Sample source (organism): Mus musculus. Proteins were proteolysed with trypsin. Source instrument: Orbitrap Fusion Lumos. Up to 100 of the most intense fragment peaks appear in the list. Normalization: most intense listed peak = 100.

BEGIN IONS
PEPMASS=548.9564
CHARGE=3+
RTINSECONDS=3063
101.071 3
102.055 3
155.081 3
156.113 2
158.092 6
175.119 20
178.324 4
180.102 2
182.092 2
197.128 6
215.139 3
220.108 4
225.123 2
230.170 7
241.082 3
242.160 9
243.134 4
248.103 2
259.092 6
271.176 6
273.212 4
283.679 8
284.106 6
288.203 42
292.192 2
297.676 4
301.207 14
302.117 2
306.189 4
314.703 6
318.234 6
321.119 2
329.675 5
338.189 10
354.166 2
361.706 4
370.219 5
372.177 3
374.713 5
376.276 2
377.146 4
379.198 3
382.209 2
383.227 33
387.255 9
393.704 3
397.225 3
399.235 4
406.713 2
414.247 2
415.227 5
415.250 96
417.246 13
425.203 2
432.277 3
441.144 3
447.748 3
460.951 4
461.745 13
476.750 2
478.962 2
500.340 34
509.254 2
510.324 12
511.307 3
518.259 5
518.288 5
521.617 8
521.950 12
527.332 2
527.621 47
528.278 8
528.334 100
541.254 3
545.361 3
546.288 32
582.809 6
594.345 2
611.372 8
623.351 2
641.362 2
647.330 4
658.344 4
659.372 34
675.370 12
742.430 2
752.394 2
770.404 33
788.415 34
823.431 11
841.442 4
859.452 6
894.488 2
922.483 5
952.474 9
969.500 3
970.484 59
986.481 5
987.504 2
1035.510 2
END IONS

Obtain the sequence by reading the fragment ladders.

The precursor is at m/z 548.9564, its charge is 3+, and its neutral mass is 1643.847 Da.

y ladder from the C-terminus, baseline water + proton = 19.018:
y1 175.119: +156.101 = R
y2 288.203: +113.084 = L/I
y3 417.246: +129.043 = E
y4 546.288: +129.042 = E
y5 659.372: +113.084 = L/I
y6 788.415: +129.043 = E
y7 859.452: +71.037 = A
y8 970.484: +111.032 = Q(-17.03)
Gap between the last y ion and the whole peptide (MH+): 674.37 = residues not identified by this step

The b ladder begins at 1.007 (a proton) and is read from the N-terminus:
b1 301.207: +300.200 = A with the terminal +229.16
b2 415.250: +114.043 = N
b3 528.334: +113.084 = L/I
b4 675.370: +147.036 = M(+15.99)
b ion 986.481: +311.111 = residues not identified by this step

Result: [TMT6plex]-ANLM[Oxidation]Q[Ammonia-loss]AEIEELR, 1643.839 Da (calculated). The ladders do not distinguish L from I.

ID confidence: fairly confident, 90%
Labelled peaks:
175.119,y(1)
288.203,y(2)
417.246,y(3)
546.288,y(4)
659.372,y(5)
788.415,y(6)
859.452,y(7)
970.484,y(8)
301.207,b(1)
415.250,b(2)
528.334,b(3)
675.370,b(4)
986.481,b(7)
158.092,y(1)-NH3
271.176,y(2)-NH3
399.235,y(3)-H2O
528.278,y(4)-H2O
641.362,y(5)-H2O
770.404,y(6)-H2O
841.442,y(7)-H2O
952.474,y(8)-H2O
510.324,b(3)-H2O
511.307,b(3)-NH3
611.372,b(4)-CH4SO
658.344,b(4)-NH3
922.483,b(7)-CH4SO
273.212,a(1)
387.255,a(2)
500.340,a(3)
527.621,precursor-CH4SO^3
215.139,EI-CO internal
225.123,EI-H2O internal
241.082,EE-H2O internal
243.134,EI internal
259.092,EE internal
354.166,EIE-H2O internal
372.177,EIE internal
425.203,Q[Ammonia-loss]AEI internal
102.055,immonium E
230.170,tag ion